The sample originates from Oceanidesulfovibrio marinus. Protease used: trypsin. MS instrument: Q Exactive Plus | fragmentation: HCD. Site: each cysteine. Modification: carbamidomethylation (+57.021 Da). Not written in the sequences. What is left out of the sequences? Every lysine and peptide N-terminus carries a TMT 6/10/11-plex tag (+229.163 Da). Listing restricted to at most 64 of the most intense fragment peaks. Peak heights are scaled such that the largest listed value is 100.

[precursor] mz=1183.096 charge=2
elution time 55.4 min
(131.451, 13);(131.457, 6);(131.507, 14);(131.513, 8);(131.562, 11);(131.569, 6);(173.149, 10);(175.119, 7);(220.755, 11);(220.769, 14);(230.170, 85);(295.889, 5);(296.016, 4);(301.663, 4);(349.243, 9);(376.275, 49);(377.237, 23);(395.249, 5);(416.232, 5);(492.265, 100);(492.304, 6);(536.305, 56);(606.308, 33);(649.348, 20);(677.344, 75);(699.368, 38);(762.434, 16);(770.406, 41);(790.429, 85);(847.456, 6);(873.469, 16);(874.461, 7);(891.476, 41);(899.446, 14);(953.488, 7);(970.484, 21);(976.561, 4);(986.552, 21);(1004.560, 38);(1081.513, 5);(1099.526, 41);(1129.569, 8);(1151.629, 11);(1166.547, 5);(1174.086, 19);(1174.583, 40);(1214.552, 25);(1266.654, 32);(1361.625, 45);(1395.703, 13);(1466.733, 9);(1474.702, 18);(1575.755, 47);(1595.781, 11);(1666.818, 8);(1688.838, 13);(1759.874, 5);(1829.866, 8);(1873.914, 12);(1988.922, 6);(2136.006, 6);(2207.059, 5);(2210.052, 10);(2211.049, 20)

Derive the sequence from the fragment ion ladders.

The precursor at m/z 1183.096 with charge 2+ has a neutral mass of 2364.177 Da.

y ladder from the C-terminus, baseline water + proton = 19.018:
y1 376.275: +357.257 = K(+229.16)
y2 536.305: +160.030 = C(+57.02)
y3 699.368: +163.063 = Y
y4 770.406: +71.038 = A
y5 899.446: +129.040 = E
y6 970.484: +71.038 = A
y7 1099.526: +129.042 = E
y8 1214.552: +115.026 = D
y9 1361.625: +147.073 = F
y10 1474.702: +113.077 = L/I
y11 1575.755: +101.053 = T
y12 1688.838: +113.083 = L/I
y13 1759.874: +71.036 = A
y14 1873.914: +114.040 = N
MH+ exceeds the last y ion by 491.27, corresponding to a gap that fits D + F, after taking off the terminal +229.16 (order open)

Take a proton (1.007) as the start and read the b series from the N-terminus:
b1 377.237: +376.230 = F with the terminal +229.16
b2 492.265: +115.028 = D
b3 606.308: +114.043 = N
b4 677.344: +71.036 = A
b5 790.429: +113.085 = L/I
b6 891.476: +101.047 = T
b7 1004.560: +113.084 = L/I
b8 1151.629: +147.069 = F
b9 1266.654: +115.025 = D
b10 1395.703: +129.049 = E
b11 1466.733: +71.030 = A
b12 1595.781: +129.048 = E
b13 1666.818: +71.037 = A
b14 1829.866: +163.048 = Y
Final b -> MH+ less water: 517.31 = a gap that fits C(+57.02) + K(+229.16) (order open)

Match = FDNAITIFDEAEAYCK, mass (calc.) = 2364.171 Da. The ladders do not distinguish L from I.

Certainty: very high, 99%
Assigned peaks:
  230.170 intact tag
  349.243 a1
  376.275 y1
  377.237 b1
  492.265 b2
  536.305 y2
  606.308 b3
  649.348 a4
  677.344 b4
  699.368 y3
  762.434 a5
  770.406 y4
  790.429 b5
  873.469 b6-H2O
  891.476 b6
  899.446 y5
  970.484 y6
  976.561 a7
  986.552 b7-H2O
  1004.560 b7
  1081.513 y7-H2O
  1099.526 y7
  1151.629 b8
  1174.086 precursor-H2O++
  1174.583 precursor-NH3++
  1214.552 y8
  1266.654 b9
  1361.625 y9
  1395.703 b10
  1466.733 b11
  1474.702 y10
  1575.755 y11
  1595.781 b12
  1666.818 b13
  1688.838 y12
  1759.874 y13
  1829.866 b14
  1873.914 y14